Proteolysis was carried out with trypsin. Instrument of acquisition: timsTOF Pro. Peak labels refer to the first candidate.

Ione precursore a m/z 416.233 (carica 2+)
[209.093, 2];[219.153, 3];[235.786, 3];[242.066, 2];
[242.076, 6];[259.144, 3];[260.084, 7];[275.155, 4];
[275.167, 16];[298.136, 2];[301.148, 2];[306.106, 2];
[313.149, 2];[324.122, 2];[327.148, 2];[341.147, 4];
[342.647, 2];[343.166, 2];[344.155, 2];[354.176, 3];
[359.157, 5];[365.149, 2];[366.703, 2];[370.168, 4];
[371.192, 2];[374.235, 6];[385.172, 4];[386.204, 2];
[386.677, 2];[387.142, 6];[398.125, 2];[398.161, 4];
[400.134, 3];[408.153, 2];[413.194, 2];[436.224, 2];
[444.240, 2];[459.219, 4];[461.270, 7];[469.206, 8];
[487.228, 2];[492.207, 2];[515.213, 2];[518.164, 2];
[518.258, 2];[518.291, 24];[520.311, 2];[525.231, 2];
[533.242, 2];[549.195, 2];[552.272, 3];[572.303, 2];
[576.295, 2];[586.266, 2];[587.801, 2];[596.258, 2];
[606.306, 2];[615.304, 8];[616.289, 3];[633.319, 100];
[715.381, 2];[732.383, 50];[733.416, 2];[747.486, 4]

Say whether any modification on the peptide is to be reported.
The answer is no.

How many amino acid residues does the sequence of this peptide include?
The peptide is 9 residues long.

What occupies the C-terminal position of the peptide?
K, that is, lysine.

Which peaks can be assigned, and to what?
y_3 275.167, y_4 374.235, y_5 461.270, y_6 518.291, y_7 633.319, y_8 732.383, y_8²⁺ 366.703, b_4 371.192, y_5-NH3 444.240, y_7-H2O 615.304, y_7-NH3 616.289, int. DGS-H2O 242.076, int. DGS 260.084, int. GSVG 301.148, int. VDGS 359.157

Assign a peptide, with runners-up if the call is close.
VVDGSVGAK
Probability: 99%
Other candidates: none in contention

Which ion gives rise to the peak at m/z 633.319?
The peak at m/z 633.319 is the ion y_7, which here means the last 7 residues (DGSVGAK), charge 1+.